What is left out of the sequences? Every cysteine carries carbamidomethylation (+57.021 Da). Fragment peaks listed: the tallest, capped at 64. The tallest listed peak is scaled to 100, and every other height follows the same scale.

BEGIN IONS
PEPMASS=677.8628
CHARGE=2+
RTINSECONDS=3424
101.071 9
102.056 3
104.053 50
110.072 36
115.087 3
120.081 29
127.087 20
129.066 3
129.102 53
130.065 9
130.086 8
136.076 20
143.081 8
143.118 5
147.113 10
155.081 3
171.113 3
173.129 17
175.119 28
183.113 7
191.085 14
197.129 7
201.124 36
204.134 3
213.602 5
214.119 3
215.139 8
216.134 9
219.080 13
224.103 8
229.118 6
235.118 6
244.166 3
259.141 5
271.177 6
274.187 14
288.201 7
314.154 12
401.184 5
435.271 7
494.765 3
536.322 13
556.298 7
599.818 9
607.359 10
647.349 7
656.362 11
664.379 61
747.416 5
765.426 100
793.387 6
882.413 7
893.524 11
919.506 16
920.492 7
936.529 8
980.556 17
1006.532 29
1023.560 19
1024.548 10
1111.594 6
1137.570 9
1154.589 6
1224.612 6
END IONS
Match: LSMSK[Carbamyl]TGATFIR - 90%
Calculated mass: 1353.7075 Da | Explained intensity: 61% | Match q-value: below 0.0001 | Protein: Uncharacterized protein (DPMN_096613, A0A9D4LA69) | Taxon: Dreissena polymorpha
Fragment assignments: [(765.43, "y7"), (664.38, "y6"), (104.05, "Imm-M"), (201.12, "b2"), (1006.53, "y9-NH3"), (120.08, "Imm-F"), (175.12, "y1"), (1023.56, "y9"), (173.13, "a2"), (919.51, "y8-NH3"), (191.09, "internal-SM-CO"), (219.08, "internal-SM"), (536.32, "y4"), (314.15, "b3-H2O"), (607.36, "y5"), (101.07, "internal-GA-CO"), (1137.57, "y10-NH3"), (936.53, "y8"), (435.27, "y3"), (288.20, "y2"), (183.11, "b2-H2O"), (647.35, "y6-NH3"), (271.18, "y2-NH3"), (1154.59, "y10"), (1224.61, "y11-NH3"), (401.18, "b4-H2O"), (747.42, "y7-H2O"), (259.14, "internal-SK[Carbamyl]"), (129.07, "internal-GA")]

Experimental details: Source organism: Dreissena polymorpha. Protease: trypsin. Spectra were acquired on Q Exactive HF.